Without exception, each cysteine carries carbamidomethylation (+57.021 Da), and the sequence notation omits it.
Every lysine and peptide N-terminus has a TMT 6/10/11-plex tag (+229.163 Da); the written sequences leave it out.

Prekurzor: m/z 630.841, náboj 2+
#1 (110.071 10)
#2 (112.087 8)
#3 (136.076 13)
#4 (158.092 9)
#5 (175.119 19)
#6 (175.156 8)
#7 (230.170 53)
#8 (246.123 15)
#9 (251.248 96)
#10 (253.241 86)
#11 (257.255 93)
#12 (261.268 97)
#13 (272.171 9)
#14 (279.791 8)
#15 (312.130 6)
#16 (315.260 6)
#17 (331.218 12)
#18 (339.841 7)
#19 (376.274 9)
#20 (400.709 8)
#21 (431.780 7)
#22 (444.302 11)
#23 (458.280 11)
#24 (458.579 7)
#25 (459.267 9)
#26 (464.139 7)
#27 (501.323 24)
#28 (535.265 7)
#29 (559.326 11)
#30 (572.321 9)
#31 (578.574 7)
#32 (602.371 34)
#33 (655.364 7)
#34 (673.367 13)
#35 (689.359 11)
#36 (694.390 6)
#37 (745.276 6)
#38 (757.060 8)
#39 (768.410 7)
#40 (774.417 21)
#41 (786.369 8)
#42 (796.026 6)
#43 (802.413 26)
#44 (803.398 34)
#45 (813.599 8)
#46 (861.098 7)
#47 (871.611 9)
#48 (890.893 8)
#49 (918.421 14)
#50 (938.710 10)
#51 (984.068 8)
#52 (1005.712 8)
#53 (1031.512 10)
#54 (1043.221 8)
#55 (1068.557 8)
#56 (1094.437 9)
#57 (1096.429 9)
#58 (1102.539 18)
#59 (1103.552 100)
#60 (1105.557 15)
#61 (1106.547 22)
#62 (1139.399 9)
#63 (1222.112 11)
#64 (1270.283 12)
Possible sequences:
- LDNTEINGR (confidence 99%)
PTMs: only the fixed ones | Chemical formula: C49[13C]4H90N15[15N]O19 | Monoisotopic mass: 1259.6673 Da | Share of listed intensity explained: 23% | Backbone bonds with an ion: 6 of 8 | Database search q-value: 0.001 | Residues the ladder does not order: I6-G8
Assigned peaks: 112.09 Imm-R-NH3, 158.09 y1-NH3+, 175.12 y1+, 230.17 whole tag, 315.26 a1+, 458.28 b2+, 459.27 y4+, 572.32 b3+, 655.36 b4-H2O+, 673.37 b4+, 689.36 y6+, 774.42 a5+, 786.37 y7-NH3+, 802.41 b5+, 803.40 y7+, 918.42 y8+, 1068.56 b8-H2O+

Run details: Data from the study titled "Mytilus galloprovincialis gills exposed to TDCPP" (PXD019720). Sample species: Mytilus galloprovincialis. Recorded for this sample: run type: fraction series; material: gills; mixed conditions: control, solvent control (acetone) and TDCPP 10 µg/L at 7 and 28 days; extract: high pH reversed-phase peptide fraction; fraction: fraction 2. The digest was prepared with trypsin. The experiment used LTQ Orbitrap Elite as its mass spectrometer.